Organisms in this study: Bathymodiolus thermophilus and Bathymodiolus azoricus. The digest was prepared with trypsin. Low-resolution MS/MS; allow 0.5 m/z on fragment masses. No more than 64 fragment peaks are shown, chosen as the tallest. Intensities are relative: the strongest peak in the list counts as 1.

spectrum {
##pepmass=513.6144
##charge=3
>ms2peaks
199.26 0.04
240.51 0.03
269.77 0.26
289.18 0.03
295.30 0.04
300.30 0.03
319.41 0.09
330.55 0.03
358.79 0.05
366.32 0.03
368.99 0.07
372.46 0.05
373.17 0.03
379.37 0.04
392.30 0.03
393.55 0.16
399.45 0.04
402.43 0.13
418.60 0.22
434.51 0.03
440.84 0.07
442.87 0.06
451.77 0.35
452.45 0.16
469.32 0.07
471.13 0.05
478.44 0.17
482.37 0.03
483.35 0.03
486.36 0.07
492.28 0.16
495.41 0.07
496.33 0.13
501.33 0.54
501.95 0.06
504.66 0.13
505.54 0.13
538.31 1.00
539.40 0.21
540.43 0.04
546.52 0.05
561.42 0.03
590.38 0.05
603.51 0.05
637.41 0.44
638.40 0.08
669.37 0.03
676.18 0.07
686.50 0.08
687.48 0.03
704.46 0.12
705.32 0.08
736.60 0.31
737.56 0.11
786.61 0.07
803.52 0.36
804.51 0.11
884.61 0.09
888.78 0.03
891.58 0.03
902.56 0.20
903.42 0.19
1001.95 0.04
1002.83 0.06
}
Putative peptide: IGDLFGTVVVPFM(+15.99)K
Conf.: 0.99
Could also be: nothing close
Modified residues: oxidation on M13
Calculated mass: 1537.8214 Da
Backbone bonds with an ion: 5 of 13
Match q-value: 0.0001
Order not shown by the fragments: I1-G6, P11-K14
Peak annotations: y(4)++ 269.77 | y(5)++ 319.41 | b(8)-H2O++ 393.55 | b(8)++ 402.43 | y(7)++ 418.60 | b(9)++ 451.77 | b(10)-H2O++ 492.28 | b(10)++ 501.33 | y(4) 538.31 | y(4) 13C 539.40 | b(6) 603.51 | y(5) 637.41 | y(5) 13C 638.40 | b(7)-H2O 686.50 | b(7)-H2O 13C 687.48 | b(7) 704.46 | y(6) 736.60 | y(6) 13C 737.56 | b(8) 803.52 | b(8) 13C 804.51 | b(9)-H2O 884.61 | b(9) 902.56